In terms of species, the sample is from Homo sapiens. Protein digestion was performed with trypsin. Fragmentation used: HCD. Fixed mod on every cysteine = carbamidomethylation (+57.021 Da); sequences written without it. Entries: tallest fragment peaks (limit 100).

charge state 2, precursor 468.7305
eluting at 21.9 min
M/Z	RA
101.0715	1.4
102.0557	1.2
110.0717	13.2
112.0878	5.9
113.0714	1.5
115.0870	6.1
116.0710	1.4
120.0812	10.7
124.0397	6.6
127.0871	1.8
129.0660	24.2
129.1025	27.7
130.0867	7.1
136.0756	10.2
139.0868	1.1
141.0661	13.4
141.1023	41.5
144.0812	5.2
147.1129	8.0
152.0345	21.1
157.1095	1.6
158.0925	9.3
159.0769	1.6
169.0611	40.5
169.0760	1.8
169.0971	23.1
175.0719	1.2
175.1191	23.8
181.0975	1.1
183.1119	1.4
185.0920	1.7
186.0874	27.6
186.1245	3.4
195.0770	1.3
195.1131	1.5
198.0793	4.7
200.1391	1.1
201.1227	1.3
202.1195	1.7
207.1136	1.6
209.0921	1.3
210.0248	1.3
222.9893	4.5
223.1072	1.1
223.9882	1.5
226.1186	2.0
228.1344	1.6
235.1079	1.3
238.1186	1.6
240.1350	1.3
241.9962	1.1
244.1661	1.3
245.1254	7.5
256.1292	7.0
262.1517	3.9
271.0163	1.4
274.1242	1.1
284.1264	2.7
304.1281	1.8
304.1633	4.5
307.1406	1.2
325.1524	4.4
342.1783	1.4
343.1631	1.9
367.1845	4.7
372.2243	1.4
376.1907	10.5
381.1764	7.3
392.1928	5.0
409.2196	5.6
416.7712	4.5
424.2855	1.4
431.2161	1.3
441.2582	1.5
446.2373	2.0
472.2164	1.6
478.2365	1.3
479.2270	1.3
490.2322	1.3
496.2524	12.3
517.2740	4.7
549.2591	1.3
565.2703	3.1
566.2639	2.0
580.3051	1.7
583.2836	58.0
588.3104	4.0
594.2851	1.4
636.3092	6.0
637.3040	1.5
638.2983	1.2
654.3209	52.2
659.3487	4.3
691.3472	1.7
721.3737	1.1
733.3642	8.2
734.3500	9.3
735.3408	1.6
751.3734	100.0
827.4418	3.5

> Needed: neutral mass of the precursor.
935.446 Da. Working: subtract the proton mass 1.00728 from the m/z, then multiply by 2.

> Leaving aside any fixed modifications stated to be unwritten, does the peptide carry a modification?
The answer is no.

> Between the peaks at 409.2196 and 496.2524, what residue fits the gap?
The gap is 87.0328, which matches serine (S), residue mass 87.0320.

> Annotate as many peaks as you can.
imm Q = 101.0715, imm R-NH3 = 112.0878, imm F = 120.0812, AS-H2O internal = 141.0661, PA-CO internal = 141.1023, y1-H2O = 157.1095, a2 = 158.0925, AS internal = 159.0769, b2-NH3 = 169.0611, PA internal = 169.0971, SS internal = 175.0719, y1 = 175.1191, b2 = 186.0874, SF-CO internal = 207.1136, QP internal = 226.1186, SF internal = 235.1079, PAS-H2O internal = 238.1186, y2-NH3 = 245.1254, PAS internal = 256.1292, y2 = 262.1517, PASS internal = 343.1631, y7-H2O++ = 367.1845, y7++ = 376.1907, y3-NH3 = 392.1928, y3 = 409.2196, y8-H2O++ = 431.2161, y4-H2O = 478.2365, y4-NH3 = 479.2270, PASSF internal = 490.2322, y4 = 496.2524, y5-H2O = 565.2703, y5 = 583.2836, y6-H2O = 636.3092, y6 = 654.3209, y7-H2O = 733.3642, y7-NH3 = 734.3500, y7 = 751.3734

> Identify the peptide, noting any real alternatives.
1. GQPASSFSR [confident]

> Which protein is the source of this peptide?
Transcription elongation factor SPT6 (SUPT6H, Q7KZ85), residues 342 to 350.

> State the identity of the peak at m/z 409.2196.
The peak at m/z 409.2196 belongs to y3, i.e. the last 3 residues (FSR), charge 1+.

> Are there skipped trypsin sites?
None.